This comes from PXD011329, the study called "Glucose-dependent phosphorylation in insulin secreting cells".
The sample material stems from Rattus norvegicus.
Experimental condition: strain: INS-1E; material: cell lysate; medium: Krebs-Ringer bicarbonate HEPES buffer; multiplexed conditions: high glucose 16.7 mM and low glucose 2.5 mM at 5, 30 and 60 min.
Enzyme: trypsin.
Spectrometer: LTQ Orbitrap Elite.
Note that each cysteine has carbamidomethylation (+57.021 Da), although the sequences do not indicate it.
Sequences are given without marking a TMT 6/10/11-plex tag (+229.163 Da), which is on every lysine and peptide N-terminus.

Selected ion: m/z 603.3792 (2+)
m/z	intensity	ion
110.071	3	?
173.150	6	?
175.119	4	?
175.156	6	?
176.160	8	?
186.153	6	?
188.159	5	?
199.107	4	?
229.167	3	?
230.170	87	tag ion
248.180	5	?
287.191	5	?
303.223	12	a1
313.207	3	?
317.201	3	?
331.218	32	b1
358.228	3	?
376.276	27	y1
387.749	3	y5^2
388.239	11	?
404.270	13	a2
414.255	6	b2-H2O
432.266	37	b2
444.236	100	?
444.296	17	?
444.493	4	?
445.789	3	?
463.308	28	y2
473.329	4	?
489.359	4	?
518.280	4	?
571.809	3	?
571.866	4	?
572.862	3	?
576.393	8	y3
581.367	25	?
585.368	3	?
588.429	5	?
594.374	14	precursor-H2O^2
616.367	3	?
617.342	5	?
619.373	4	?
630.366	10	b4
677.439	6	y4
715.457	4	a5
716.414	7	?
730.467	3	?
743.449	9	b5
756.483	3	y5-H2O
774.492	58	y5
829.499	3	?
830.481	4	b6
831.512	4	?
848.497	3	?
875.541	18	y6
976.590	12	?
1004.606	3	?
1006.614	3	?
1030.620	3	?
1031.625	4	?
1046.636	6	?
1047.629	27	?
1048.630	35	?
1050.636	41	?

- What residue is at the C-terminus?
  K, that is, lysine.

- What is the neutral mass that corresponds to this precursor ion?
  1204.744 Da; that is (m/z − 1.00728) times 2.

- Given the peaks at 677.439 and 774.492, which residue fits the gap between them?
  That is a gap of 97.053, so it matches proline (P) (residue mass 97.053).

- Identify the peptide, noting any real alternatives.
  TTPTISK [0.99]